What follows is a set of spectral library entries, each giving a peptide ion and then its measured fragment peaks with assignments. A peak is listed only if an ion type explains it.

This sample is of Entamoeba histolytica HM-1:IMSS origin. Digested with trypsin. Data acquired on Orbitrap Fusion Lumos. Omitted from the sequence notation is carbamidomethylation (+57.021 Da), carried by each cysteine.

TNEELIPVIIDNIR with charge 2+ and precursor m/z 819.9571
175.119|6 y1
185.165|7 int. VI-CO
197.129|3 int. PV
201.123|4 int. ID-CO
213.160|3 int. VI
216.098|10 b2
226.082|4 int. NE-H2O
229.118|3 int. ID
244.093|8 int. NE
259.092|3 int. EE
328.114|3 b3-NH3
345.140|7 b3
372.177|4 int. EEL
373.135|3 int. NEE
402.245|6 y3
456.173|3 b4-H2O
457.156|4 b4-NH3
474.183|12 b4
559.272|4 a5
569.256|5 b5-H2O
570.239|4 b5-NH3
587.267|10 b5
743.439|3 y6
939.561|100 y8
1052.645|15 y9
1165.730|7 y10
1294.773|4 y11
Conf.: 99%